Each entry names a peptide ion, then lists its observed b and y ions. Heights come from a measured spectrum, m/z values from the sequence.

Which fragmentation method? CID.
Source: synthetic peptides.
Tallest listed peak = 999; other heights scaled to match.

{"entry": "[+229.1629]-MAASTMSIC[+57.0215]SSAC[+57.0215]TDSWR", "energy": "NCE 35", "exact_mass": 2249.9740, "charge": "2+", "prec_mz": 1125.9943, "peaks": {"361.21": [160, "b1"],"432.25": [260, "b2"],"448.23": [709, "y3"],"503.28": [390, "b3"],"563.26": [60, "y4"],"590.32": [290, "b4"],"615.24": [30, "y10(2+)"],"664.30": [90, "y5"],"691.36": [370, "b5"],"715.30": [10, "y12(2+)"],"780.82": [20, "y13(2+)"],"822.41": [340, "b6"],"824.34": [200, "y6"],"831.34": [80, "y14(2+)"],"874.86": [40, "y15(2+)"],"895.37": [270, "y7"],"909.44": [440, "b7"],"910.37": [100, "y16(2+)"],"982.40": [310, "y8"],"1022.52": [250, "b8"],"1069.44": [480, "y9"],"1182.55": [320, "b9"],"1229.47": [999, "y10"],"1269.58": [110, "b10"],"1342.55": [280, "y11"],"1356.62": [130, "b11"],"1427.65": [130, "b12"],"1429.58": [919, "y12"],"1560.62": [450, "y13"],"1587.68": [130, "b13"],"1661.67": [300, "y14"],"1688.73": [40, "b14"],"1748.70": [400, "y15"],"1803.76": [769, "b15"],"1819.74": [290, "y16"],"1890.78": [450, "y17"]}}

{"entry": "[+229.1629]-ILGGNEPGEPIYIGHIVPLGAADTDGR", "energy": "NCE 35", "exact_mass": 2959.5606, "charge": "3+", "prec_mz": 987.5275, "peaks": {"343.25": [50, "b1"],"381.67": [20, "y8(2+)"],"448.22": [90, "y4"],"456.34": [60, "b2"],"513.36": [20, "b3"],"536.28": [10, "y11(2+)"],"563.24": [40, "y5"],"570.38": [150, "b4"],"592.82": [10, "y12(2+)"],"661.35": [70, "y13(2+)"],"684.42": [150, "b5"],"689.86": [50, "y14(2+)"],"705.32": [50, "y7"],"746.40": [60, "y15(2+)"],"762.34": [110, "y8"],"813.47": [410, "b6"],"827.93": [90, "y16(2+)"],"875.42": [250, "y9"],"884.47": [60, "y17(2+)"],"888.98": [370, "b15(2+)"],"910.52": [60, "b7"],"933.00": [200, "y18(2+)"],"945.52": [519, "b16(2+)"],"967.54": [150, "b8"],"972.47": [999, "y10"],"995.05": [160, "b17(2+)"],"997.52": [20, "y19(2+)"],"1026.03": [30, "y20(2+)"],"1043.58": [30, "b18(2+)"],"1071.54": [669, "y11"],"1074.56": [190, "y21(2+)"],"1096.58": [509, "b9"],"1100.12": [80, "b19(2+)"],"1139.08": [480, "y22(2+)"],"1164.15": [60, "b21(2+)"],"1184.63": [250, "y12"],"1193.64": [40, "b10"],"1196.10": [60, "y23(2+)"],"1199.67": [40, "b22(2+)"],"1224.61": [40, "y24(2+)"],"1253.12": [60, "y25(2+)"],"1257.18": [150, "b23(2+)"],"1306.72": [150, "b11"],"1307.71": [70, "b24(2+)"],"1309.66": [80, "y26(2+)"],"1321.69": [80, "y13"],"1365.22": [340, "b25(2+)"],"1378.71": [210, "y14"],"1393.73": [70, "b26(2+)"],"1469.78": [110, "b12"],"1491.79": [70, "y15"],"1582.87": [130, "b13"],"1639.89": [200, "b14"],"1654.85": [40, "y16"],"1864.99": [20, "y18"],"1890.03": [10, "b16"],"1989.10": [10, "b17"]}}

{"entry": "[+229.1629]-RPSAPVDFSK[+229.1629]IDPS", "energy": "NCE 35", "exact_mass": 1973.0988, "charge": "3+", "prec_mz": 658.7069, "peaks": {"476.77": [999, "b7(2+)"],"593.82": [62, "b9(2+)"],"772.45": [125, "b10(2+)"],"829.00": [125, "b11(2+)"],"886.51": [375, "b12(2+)"],"1022.57": [125, "y7"]}}

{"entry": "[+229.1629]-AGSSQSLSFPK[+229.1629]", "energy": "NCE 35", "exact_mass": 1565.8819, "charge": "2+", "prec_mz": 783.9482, "peaks": {"301.21": [50, "b1"],"358.23": [30, "b2"],"376.28": [140, "y1"],"445.26": [70, "b3"],"473.33": [999, "y2"],"532.29": [70, "b4"],"620.40": [190, "y3"],"660.35": [140, "b5"],"707.43": [320, "y4"],"747.38": [190, "b6"],"820.51": [100, "y5"],"860.47": [220, "b7"],"907.55": [170, "y6"],"947.50": [350, "b8"],"1035.60": [60, "y7"],"1094.57": [370, "b9"],"1122.64": [70, "y8"],"1191.62": [20, "b10"],"1209.67": [70, "y9"],"1266.69": [90, "y10"]}}

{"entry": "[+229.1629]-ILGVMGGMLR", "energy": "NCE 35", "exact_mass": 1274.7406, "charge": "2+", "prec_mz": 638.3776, "peaks": {"288.20": [20, "y2"],"343.25": [450, "b1"],"419.24": [10, "y3"],"456.34": [270, "b2"],"467.25": [10, "y9(2+)"],"476.26": [30, "y4"],"513.36": [200, "b3"],"533.29": [120, "y5"],"612.43": [330, "b4"],"664.33": [190, "y6"],"743.47": [160, "b5"],"763.40": [100, "y7"],"800.49": [80, "b6"],"820.42": [669, "y8"],"857.51": [300, "b7"],"933.50": [999, "y9"],"988.55": [340, "b8"],"1101.64": [180, "b9"]}}

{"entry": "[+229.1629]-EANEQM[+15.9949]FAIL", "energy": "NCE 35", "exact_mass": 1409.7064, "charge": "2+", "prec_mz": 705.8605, "peaks": {"245.19": [143, "y2"],"673.34": [713, "b4"],"948.43": [285, "b6"],"1095.50": [143, "b7"],"1166.53": [999, "b8"]}}

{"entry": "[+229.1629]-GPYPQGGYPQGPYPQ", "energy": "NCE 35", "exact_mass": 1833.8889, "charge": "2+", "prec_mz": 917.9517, "peaks": {"504.25": [30, "y4"],"547.31": [100, "b3"],"561.27": [130, "y5"],"689.33": [10, "y6"],"772.42": [90, "b5"],"786.38": [719, "y7"],"829.44": [50, "b6"],"886.46": [130, "b7"],"949.44": [40, "y8"],"1006.46": [10, "y9"],"1049.53": [999, "b8"],"1063.48": [20, "y10"],"1146.58": [20, "b9"],"1191.54": [10, "y11"],"1274.64": [300, "b10"],"1288.60": [70, "y12"],"1331.66": [90, "b11"],"1591.77": [190, "b13"]}}

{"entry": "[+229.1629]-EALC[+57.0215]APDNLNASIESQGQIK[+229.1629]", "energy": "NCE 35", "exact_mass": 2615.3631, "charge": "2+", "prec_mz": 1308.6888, "peaks": {"376.28": [80, "y1"],"430.25": [200, "b2"],"489.36": [140, "y2"],"543.33": [430, "b3"],"617.42": [30, "y3"],"674.44": [400, "y4"],"702.39": [90, "y11(2+)"],"703.36": [669, "b4"],"774.40": [879, "b5"],"802.50": [60, "y5"],"871.45": [60, "b6"],"873.47": [20, "y14(2+)"],"889.53": [669, "y6"],"921.99": [40, "y15(2+)"],"957.51": [10, "y16(2+)"],"986.48": [999, "b7"],"1018.57": [390, "y7"],"1037.53": [10, "y17(2+)"],"1100.52": [190, "b8"],"1131.66": [250, "y8"],"1213.61": [370, "b9"],"1218.69": [619, "y9"],"1289.73": [290, "y10"],"1327.65": [180, "b10"],"1398.69": [380, "b11"],"1403.77": [480, "y11"],"1485.72": [140, "b12"],"1516.85": [150, "y12"],"1598.80": [100, "b13"],"1630.90": [819, "y13"],"1727.85": [290, "b14"],"1745.92": [80, "y14"],"1814.88": [40, "b15"],"1842.98": [799, "y15"],"1914.01": [200, "y16"],"1942.94": [70, "b16"],"1999.96": [30, "b17"]}}

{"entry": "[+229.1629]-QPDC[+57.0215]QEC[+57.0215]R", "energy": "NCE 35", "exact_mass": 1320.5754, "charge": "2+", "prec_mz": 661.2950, "peaks": {"335.15": [310, "y2"],"358.23": [509, "b1"],"376.64": [20, "y5(2+)"],"455.28": [10, "b2"],"464.19": [20, "y3"],"482.68": [20, "y7(2+)"],"570.31": [849, "b3"],"592.25": [30, "y4"],"730.34": [60, "b4"],"752.28": [969, "y5"],"858.40": [100, "b5"],"867.31": [30, "y6"],"964.36": [999, "y7"],"987.44": [410, "b6"],"1147.47": [60, "b7"]}}

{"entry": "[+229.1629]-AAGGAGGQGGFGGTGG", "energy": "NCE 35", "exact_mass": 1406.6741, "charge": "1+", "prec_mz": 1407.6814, "peaks": {"429.27": [90, "b3"],"486.29": [190, "b4"],"552.24": [20, "y7"],"557.32": [340, "b5"],"609.26": [50, "y8"],"614.35": [260, "b6"],"671.37": [340, "b7"],"737.32": [20, "y9"],"794.34": [40, "y10"],"799.43": [829, "b8"],"851.36": [100, "y11"],"856.45": [450, "b9"],"913.47": [649, "b10"],"922.40": [40, "y12"],"979.42": [90, "y13"],"1036.44": [180, "y14"],"1060.54": [999, "b11"],"1107.48": [220, "y15"],"1117.56": [609, "b12"],"1174.58": [559, "b13"],"1275.63": [729, "b14"],"1332.65": [410, "b15"]}}

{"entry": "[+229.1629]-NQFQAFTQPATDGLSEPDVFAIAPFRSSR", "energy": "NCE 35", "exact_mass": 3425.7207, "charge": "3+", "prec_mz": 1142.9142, "peaks": {"410.72": [10, "y7(2+)"],"472.27": [30, "b2"],"502.79": [10, "y9(2+)"],"576.32": [30, "y10(2+)"],"619.34": [40, "b3"],"625.85": [460, "y11(2+)"],"652.35": [10, "y5"],"731.89": [140, "y13(2+)"],"747.40": [90, "b4"],"749.41": [40, "y6"],"818.44": [90, "b5"],"820.44": [30, "y7"],"839.93": [20, "y15(2+)"],"924.98": [999, "y17(2+)"],"933.53": [20, "y8"],"965.50": [100, "b6"],"1004.56": [20, "y9"],"1033.02": [10, "y19(2+)"],"1066.55": [70, "b7"],"1068.54": [20, "y20(2+)"],"1117.07": [50, "y21(2+)"],"1151.63": [20, "y10"],"1181.10": [10, "y22(2+)"],"1194.61": [170, "b8"],"1231.62": [40, "y23(2+)"],"1250.70": [50, "y11"],"1305.15": [30, "y24(2+)"],"1340.67": [60, "y25(2+)"],"1362.70": [20, "b10"],"1404.70": [30, "y26(2+)"],"1462.78": [30, "y13"],"1463.75": [30, "b11"],"1478.24": [20, "y27(2+)"],"1578.78": [170, "b12"],"1626.81": [20, "b28(2+)"],"1635.80": [100, "b13"],"1848.96": [30, "y17"],"1964.96": [30, "b16"]}}

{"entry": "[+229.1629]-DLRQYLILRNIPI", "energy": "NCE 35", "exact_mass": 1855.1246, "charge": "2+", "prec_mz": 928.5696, "peaks": {"458.28": [22, "b2"],"566.34": [43, "b7(2+)"],"612.38": [43, "y5"],"614.38": [43, "b3"],"622.88": [22, "b8(2+)"],"699.93": [261, "y11(2+)"],"700.93": [543, "b9(2+)"],"725.47": [87, "y6"],"756.47": [999, "y12(2+)"],"814.50": [239, "b11(2+)"],"838.55": [65, "y7"],"863.02": [65, "b12(2+)"],"951.63": [65, "y8"],"1018.59": [43, "b6"],"1114.70": [152, "y9"],"1131.67": [65, "b7"],"1242.76": [239, "y10"],"1244.76": [65, "b8"],"1511.94": [43, "y12"]}}

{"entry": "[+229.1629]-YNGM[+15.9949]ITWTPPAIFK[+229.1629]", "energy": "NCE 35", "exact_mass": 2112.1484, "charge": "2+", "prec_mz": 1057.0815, "peaks": {"376.28": [50, "y1"],"393.23": [20, "b1"],"507.28": [30, "b2"],"523.34": [140, "y2"],"564.30": [30, "b3"],"636.43": [60, "y3"],"707.47": [40, "y4"],"711.33": [50, "b4"],"804.52": [90, "y5"],"824.42": [60, "b5"],"901.57": [999, "y6"],"925.47": [70, "b6"],"1002.62": [240, "y7"],"1111.54": [100, "b7"],"1188.70": [120, "y8"],"1212.59": [360, "b8"],"1289.75": [150, "y9"],"1402.83": [40, "y10"],"1477.73": [10, "b11"],"1590.82": [30, "b12"],"1606.89": [10, "y12"],"1720.93": [10, "y13"],"1737.89": [20, "b13"]}}

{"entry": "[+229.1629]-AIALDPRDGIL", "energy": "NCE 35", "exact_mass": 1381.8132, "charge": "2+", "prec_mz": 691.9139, "peaks": {"301.21": [20, "b1"],"414.29": [30, "b2"],"485.33": [30, "b3"],"598.41": [30, "b4"],"670.39": [999, "y6"],"713.44": [889, "b5"]}}